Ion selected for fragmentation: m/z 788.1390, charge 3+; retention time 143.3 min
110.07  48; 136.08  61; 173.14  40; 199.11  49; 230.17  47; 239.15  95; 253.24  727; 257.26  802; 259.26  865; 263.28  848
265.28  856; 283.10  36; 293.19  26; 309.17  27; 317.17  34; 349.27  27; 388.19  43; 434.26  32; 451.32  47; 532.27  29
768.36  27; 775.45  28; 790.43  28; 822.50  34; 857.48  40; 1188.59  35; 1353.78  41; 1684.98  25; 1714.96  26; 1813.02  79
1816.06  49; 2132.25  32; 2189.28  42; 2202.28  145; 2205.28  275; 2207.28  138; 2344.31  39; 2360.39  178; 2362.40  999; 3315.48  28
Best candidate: (tmtpro)-EIIDK(tmtpro)FTEEVVK(tmtpro)
Est. probability: 0.90
Modified residues: a TMTpro tag on the N-terminus, a TMTpro tag on K5 and a TMTpro tag on K12; Monoisotopic mass: 2361.3977 Da; Precursor error: -1.1 ppm; Explained intensity: 19%; Cleavages seen: 6 of 11; Residues whose order the peaks leave open: I3-D4, K5-E9
What each peak is: {"434.26": "b1", "451.32": "y1", "775.45": "b4", "857.48": "b9++", "1684.98": "y9-H2O", "1813.02": "b10", "1816.06": "y10", "2362.40": "p"}

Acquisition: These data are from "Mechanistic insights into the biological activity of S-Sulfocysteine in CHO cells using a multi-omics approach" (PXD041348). organism=Cricetulus griseus. Sample conditions: run type: fraction series; strain: CHO-K1 GS; material: cells; extract: tryptic peptides, high pH reversed-phase fraction; fraction: fraction 3. The digest was prepared with trypsin. Data were collected on timsTOF Pro.